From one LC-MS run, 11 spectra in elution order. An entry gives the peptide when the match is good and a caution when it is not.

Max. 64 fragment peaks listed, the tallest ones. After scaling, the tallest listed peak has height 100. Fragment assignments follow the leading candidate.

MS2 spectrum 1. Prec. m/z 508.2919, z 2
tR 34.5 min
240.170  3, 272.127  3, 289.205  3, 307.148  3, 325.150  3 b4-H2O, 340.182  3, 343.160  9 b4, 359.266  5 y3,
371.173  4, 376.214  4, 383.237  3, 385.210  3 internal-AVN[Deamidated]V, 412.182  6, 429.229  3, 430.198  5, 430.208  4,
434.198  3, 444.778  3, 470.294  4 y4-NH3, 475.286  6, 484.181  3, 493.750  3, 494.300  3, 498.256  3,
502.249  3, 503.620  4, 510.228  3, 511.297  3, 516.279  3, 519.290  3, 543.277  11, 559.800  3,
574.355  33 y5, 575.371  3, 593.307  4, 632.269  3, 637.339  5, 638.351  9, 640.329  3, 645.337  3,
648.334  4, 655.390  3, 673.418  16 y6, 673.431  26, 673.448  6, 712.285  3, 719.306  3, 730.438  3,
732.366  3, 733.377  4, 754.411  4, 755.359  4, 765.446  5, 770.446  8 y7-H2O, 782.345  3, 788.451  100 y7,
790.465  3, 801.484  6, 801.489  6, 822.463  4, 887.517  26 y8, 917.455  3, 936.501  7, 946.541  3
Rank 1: GAVN[Deamidated]VSQLVK [99%]
Molecular formula: C44H78N12O15 | Error: -1.7 ppm | Stretches of unproven order: G1-A2, S6-Q7, L8-K10

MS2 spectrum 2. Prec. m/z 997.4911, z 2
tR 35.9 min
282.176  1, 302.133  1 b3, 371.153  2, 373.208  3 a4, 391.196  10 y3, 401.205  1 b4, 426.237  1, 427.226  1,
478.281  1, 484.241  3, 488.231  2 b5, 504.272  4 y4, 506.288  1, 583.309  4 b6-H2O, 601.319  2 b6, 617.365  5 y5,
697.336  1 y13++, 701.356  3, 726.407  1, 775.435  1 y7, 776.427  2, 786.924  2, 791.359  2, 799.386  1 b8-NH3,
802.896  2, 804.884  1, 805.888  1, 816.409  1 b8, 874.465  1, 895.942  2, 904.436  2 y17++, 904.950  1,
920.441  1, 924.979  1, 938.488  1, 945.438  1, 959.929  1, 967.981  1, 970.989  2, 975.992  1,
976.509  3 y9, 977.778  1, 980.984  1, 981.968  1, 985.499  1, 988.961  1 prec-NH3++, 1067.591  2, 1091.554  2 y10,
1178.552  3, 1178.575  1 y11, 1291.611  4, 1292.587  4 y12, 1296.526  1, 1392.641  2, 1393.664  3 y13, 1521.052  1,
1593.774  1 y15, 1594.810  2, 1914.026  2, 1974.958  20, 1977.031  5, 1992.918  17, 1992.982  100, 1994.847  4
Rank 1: VSDVSLTNSN[Deamidated]SNGTLIDTR [80%] or VSDVSLTNSNSN[Deamidated]GTLIDTR [15%]
Positional isomers that this scan does not fully resolve.
Protein's organism: Chryseobacterium nematophagum

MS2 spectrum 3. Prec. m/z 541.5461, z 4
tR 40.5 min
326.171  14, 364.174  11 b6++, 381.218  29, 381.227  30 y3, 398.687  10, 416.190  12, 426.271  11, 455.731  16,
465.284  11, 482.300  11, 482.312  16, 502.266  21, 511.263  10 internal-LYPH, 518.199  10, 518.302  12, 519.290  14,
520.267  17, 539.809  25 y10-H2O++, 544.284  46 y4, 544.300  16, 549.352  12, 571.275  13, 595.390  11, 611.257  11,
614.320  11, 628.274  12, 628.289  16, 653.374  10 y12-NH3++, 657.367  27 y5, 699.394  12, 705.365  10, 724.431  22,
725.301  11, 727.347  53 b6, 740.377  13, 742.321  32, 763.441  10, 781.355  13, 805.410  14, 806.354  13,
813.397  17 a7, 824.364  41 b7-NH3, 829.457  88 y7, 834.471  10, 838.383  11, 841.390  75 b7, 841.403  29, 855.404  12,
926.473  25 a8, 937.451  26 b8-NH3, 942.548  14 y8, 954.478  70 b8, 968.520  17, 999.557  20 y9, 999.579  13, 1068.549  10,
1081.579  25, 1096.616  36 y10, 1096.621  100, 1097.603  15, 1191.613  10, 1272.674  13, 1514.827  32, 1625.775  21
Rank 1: VNRQNN[Deamidated]NLIPGIATLYPHK [35%] or VNRQ[Deamidated]NNNLIPGIATLYPHK [25%] or VN[Deamidated]RQNNNLIPGIATLYPHK [20%] or VNRQN[Deamidated]NNLIPGIATLYPHK [15%]
Positional isomers that this scan does not fully resolve.
Protein's organism: Chryseobacterium nematophagum

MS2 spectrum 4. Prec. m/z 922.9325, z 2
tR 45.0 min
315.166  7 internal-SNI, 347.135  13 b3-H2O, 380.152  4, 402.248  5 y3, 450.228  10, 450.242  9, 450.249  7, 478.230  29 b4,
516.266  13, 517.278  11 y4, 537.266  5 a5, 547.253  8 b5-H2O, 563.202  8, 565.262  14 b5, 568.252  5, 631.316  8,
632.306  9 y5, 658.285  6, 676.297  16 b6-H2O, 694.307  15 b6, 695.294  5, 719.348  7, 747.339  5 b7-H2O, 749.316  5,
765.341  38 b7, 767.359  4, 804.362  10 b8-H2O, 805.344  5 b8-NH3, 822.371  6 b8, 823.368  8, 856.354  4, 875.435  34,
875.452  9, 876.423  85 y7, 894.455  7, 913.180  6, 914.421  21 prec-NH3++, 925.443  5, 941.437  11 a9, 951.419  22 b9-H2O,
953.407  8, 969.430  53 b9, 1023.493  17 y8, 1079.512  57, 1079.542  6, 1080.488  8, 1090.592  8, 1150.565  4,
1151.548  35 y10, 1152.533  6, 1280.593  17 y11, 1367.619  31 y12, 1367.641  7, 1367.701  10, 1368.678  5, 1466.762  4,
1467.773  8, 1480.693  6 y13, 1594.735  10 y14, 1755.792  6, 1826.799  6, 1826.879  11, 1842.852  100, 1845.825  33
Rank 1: YSNISEAGFPFDN[Deamidated]NIR [90%] or YSNISEAGFPFDNN[Deamidated]IR [10%]
Positional isomers that this scan does not fully resolve.
Molecular formula: C82H117N21O28 | Error: +6.9 ppm | Stretches of unproven order: Y1-S2, P10-F11, N14-R16

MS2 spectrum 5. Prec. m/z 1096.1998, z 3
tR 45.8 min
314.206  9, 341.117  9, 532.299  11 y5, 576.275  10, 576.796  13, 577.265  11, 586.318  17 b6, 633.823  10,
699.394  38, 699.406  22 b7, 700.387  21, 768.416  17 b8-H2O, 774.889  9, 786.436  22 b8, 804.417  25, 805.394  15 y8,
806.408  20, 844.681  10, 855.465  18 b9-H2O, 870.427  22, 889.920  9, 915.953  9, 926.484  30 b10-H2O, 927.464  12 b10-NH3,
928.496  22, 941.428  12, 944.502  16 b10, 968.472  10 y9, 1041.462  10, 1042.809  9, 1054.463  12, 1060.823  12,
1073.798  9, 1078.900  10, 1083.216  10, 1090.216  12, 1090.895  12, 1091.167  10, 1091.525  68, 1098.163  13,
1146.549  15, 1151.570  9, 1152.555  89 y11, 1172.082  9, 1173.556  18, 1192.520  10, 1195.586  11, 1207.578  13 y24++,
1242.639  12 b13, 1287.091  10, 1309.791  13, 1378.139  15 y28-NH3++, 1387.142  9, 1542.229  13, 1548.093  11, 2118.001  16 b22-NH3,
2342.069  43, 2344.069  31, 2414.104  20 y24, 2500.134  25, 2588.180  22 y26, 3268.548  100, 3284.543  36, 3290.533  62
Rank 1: ISNSIAISSAPNSSAFIDASSNPSYN[Deamidated]GTTNIGK [75%]

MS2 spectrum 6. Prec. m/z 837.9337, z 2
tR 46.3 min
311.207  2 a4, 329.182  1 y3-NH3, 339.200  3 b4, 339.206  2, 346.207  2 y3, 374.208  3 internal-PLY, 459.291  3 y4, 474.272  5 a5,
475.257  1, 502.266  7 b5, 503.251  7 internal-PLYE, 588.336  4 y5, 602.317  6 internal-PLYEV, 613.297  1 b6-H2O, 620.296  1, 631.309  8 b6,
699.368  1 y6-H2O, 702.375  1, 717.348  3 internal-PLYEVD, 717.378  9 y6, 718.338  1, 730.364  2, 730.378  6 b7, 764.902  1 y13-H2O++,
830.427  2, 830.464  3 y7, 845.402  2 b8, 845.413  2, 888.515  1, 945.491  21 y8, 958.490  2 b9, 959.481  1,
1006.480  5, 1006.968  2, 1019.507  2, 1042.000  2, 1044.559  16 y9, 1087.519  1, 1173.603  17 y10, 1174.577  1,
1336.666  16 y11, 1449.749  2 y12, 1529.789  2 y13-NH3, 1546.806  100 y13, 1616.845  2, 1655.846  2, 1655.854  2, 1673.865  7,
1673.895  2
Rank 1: GAPLYEVDIEQ[Deamidated]LQAK [98%]
Molecular formula: C75H119N17O26 | Error: +1.0 ppm | Protein's organism: Chryseobacterium nematophagum | Stretches of unproven order: G1-A2, Q13-K15

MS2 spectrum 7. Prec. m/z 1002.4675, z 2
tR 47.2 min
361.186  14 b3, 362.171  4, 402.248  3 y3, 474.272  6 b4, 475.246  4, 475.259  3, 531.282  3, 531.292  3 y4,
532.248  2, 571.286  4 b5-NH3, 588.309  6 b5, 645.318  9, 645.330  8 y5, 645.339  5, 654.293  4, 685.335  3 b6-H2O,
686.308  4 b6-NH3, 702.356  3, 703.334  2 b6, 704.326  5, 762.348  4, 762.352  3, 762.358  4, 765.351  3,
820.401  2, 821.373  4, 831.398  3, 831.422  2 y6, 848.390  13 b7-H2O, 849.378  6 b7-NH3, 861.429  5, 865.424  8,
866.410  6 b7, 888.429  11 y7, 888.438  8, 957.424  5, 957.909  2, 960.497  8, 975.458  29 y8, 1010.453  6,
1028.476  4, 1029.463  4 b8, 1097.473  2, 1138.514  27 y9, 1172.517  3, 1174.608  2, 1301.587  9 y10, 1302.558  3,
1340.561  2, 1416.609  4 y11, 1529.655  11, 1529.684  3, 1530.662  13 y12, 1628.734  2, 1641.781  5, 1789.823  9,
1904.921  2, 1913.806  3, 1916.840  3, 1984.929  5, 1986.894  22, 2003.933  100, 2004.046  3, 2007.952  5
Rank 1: VNFINN[Deamidated]YYSGWNENIR [90%]
Molecular formula: C91H126N24O28 | Error: +1.5 ppm | Protein's organism: Chryseobacterium nematophagum | Stretches of unproven order: V1-F3, N14-R16

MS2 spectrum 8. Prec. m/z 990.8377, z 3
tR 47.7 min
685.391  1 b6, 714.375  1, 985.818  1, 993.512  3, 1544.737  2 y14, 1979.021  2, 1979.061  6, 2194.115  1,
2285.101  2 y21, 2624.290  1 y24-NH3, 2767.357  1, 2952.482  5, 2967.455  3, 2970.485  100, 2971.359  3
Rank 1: TNLDKLAQVLTNNPDTNINIYGHTDGK selected as M+1 [50%]

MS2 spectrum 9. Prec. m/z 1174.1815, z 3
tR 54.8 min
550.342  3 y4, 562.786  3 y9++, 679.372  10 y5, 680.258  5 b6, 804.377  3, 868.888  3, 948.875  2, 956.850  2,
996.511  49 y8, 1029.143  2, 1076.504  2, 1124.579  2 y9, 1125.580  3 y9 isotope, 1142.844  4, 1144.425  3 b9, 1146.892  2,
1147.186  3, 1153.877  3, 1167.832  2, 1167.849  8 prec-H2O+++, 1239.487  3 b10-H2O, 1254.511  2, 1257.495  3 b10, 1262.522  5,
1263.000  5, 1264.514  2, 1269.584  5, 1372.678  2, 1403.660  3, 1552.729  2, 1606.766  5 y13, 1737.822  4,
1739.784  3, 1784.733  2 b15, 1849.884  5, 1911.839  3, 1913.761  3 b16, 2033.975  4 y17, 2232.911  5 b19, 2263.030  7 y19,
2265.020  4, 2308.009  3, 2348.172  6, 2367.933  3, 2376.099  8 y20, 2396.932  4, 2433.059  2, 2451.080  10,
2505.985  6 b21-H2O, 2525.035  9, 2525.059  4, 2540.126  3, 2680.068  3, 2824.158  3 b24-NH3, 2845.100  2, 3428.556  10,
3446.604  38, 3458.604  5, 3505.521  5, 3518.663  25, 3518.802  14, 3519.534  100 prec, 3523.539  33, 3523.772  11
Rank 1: ESFSNDWDYIDNGQIEGFDYQPGYEYVLR selected as M+1 [90%]
Molecular formula: C160H215N37O54 | Protein's organism: Chryseobacterium nematophagum | Stretches of unproven order: E1-D6, W7-Y9, D11-N12, G13-I15, G17-D19, P22-Y24, Y26-R29

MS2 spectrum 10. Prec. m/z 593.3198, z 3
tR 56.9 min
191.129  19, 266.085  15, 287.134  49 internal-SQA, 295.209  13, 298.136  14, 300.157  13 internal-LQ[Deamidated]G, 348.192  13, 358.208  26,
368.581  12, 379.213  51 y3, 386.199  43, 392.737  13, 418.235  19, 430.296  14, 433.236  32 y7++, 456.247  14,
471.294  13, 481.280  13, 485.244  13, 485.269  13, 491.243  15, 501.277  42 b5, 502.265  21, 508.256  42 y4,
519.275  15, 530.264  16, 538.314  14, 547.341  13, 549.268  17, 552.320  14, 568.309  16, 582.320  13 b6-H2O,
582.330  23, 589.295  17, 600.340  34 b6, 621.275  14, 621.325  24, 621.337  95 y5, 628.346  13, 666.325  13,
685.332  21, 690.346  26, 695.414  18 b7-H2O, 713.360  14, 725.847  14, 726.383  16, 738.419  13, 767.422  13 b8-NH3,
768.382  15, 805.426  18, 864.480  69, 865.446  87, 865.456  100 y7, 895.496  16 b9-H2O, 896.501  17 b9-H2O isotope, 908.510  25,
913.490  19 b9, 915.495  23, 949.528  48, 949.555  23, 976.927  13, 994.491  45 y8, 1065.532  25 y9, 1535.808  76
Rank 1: TISQAVIAEPFLQ[Deamidated]GFR [99%]
Molecular formula: C82H128N20O24 | Error: -1.9 ppm | Stretches of unproven order: T1-A5, P10-F11, G14-R16

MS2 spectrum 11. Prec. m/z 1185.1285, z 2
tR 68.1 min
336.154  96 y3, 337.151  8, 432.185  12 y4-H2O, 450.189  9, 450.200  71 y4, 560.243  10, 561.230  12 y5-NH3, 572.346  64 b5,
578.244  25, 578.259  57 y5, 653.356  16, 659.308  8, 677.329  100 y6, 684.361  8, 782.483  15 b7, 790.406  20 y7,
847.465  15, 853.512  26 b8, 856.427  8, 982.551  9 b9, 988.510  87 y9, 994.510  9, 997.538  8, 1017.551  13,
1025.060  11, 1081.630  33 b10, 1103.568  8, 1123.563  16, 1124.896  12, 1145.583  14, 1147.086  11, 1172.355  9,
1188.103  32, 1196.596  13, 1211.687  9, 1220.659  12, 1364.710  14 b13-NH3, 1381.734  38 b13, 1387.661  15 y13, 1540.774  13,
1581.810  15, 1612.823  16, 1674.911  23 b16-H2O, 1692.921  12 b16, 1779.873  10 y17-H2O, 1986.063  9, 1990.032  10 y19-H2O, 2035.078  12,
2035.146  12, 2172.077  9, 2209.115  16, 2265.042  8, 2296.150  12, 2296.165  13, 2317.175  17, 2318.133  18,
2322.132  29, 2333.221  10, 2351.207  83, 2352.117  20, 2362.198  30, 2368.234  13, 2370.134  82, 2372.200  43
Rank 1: FTLPIPLAEVQ[Deamidated]GNPTIVQNPGY [85%] or FTLPIPLAEVQGN[Deamidated]PTIVQNPGY [15%]
Positional isomers that this scan does not fully resolve.
Molecular formula: C110H169N25O33 | Error: +4.6 ppm | Stretches of unproven order: F1-I5, P6-L7, Q11-N13, P14-T15, P20-Y22

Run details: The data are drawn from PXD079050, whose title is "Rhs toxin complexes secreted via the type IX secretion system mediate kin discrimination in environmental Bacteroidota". This one is from Chryseobacterium nematophagum. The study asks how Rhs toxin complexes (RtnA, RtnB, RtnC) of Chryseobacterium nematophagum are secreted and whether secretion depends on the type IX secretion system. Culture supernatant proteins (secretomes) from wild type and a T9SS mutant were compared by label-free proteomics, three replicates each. Sample conditions: material: culture supernatant (secreted proteins); genotype: wild type; time: overnight culture; extract: TCA precipitation. The proteins underwent trypsin digestion. Spectra were acquired on timsTOF HT.